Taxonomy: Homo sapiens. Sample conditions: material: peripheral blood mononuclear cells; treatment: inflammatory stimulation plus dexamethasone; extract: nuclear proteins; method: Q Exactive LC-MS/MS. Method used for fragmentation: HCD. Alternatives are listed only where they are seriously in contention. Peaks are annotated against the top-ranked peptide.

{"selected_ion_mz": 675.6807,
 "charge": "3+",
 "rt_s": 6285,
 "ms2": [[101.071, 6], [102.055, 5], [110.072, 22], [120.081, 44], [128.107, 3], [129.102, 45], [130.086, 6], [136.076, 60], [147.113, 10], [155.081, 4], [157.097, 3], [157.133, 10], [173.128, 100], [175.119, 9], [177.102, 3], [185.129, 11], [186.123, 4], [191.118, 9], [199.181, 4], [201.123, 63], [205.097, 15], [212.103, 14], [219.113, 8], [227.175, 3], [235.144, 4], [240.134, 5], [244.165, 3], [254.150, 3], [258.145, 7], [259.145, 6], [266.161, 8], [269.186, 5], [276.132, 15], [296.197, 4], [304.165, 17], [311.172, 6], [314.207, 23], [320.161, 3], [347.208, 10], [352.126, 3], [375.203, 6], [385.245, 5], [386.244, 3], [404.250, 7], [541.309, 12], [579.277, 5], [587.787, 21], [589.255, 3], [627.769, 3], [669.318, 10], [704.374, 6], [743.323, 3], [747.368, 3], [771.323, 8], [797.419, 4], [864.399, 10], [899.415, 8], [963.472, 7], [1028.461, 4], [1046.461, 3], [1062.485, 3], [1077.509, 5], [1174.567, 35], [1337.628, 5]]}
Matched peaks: 173.128 a2, 201.123 b2, 136.076 imm(Y), 129.102 y1-H2O, 120.081 imm(F), 1174.567 y9, 314.207 b3, 110.072 imm(H), 587.787 y9 2+, 304.165 FGV internal, 276.132 AFG internal, 205.097 FG internal, 212.103 PN internal, 541.309 y4, 185.129 LA internal, 864.399 y6, 157.133 LA-CO internal, 669.318 y10 2+, 147.113 y1, 191.118 AF-CO internal, 219.113 AF internal, 771.323 PNVC(+57.02)YH internal, 266.161 HK internal, 404.250 y3, 258.145 y2-H2O, 963.472 y7, 704.374 y5, 311.172 PNV internal, 130.086 y1-NH3, 375.203 AFGV internal, 579.277 y9-NH3 2+, 385.245 b4, 1077.509 y8, 1337.628 y10, 102.055 imm(E), 296.197 b3-H2O, 199.181 LL-CO internal, 157.097 GV internal, 320.161 GVY internal, 227.175 LL internal, 747.368 y12 2+, 589.255 C(+57.02)YHK internal, 386.244 y3-H2O, 177.102 FG-CO internal
Best candidate: SLLAFGVYPNVC(+57.02)YHKEK
Match probability: 0.99
Other possibilities: none in contention
Modifications: carbamidomethylation on C12
Elemental formula: C94H141N23O25S
Explained intensity: 88%
Bonds covered: 13 of 16
Taxon: Homo sapiens
Precursor neutral mass: 2024.020 Da
Residues whose order the peaks leave open: S1-L2, G6-V7, K15-E16